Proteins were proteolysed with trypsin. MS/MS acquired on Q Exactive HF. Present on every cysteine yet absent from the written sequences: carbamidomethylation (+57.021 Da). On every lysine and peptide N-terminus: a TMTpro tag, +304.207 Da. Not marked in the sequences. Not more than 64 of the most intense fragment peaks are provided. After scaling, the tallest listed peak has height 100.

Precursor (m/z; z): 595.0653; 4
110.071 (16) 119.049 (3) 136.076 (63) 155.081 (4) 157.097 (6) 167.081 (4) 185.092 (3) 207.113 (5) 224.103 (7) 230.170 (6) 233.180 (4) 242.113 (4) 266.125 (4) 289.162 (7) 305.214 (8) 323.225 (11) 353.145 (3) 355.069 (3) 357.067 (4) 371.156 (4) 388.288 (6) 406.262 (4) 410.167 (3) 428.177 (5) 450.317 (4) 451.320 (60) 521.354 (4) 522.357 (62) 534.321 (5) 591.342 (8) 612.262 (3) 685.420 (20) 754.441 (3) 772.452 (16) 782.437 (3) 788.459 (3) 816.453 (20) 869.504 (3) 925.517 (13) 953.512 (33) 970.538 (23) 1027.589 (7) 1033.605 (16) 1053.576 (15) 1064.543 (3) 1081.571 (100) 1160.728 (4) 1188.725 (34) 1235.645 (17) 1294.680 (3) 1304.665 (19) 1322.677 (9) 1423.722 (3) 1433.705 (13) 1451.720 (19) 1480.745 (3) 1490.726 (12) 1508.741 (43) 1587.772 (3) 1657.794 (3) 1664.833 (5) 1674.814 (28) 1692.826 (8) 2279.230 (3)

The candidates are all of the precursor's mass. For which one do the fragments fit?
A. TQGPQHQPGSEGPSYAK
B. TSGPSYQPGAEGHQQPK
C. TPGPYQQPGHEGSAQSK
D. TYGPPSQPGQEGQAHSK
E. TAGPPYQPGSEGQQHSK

A - TQGPQHQPGSEGPSYAK. The b and y ions that match come to 16 for A, 2 for B, 2 for C, 2 for D and 3 for E.

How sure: very high, 99%
Marked peaks: 110.071 is immonium H, 136.076 is immonium Y, 155.081 is internal-GP, 157.097 is internal-PS-CO, 167.081 is internal-PS-H2O, 185.092 is internal-PS, 224.103 is internal-PGS-H2O, 242.113 is internal-PGS, 266.125 is internal-QH, 305.214 is cleaved tag, 371.156 is internal-PGSE, 406.262 is b1, 428.177 is internal-PGSEG, 451.320 is y1, 522.357 is y2, 534.321 is b2, 591.342 is b3, 685.420 is y3, 754.441 is y4-H2O, 772.452 is y4, 788.459 is a5, 816.453 is b5, 869.504 is y5, 925.517 is a6, 953.512 is b6, 1053.576 is a7, 1064.543 is b7-NH3, 1081.571 is b7, 1235.645 is b9, 1294.680 is a10, 1304.665 is b10-H2O, 1322.677 is b10, 1423.722 is a11, 1433.705 is b11-H2O, 1451.720 is b11, 1480.745 is a12, 1490.726 is b12-H2O, 1508.741 is b12, 1587.772 is b13-H2O, 1664.833 is a14, 1674.814 is b14-H2O, 1692.826 is b14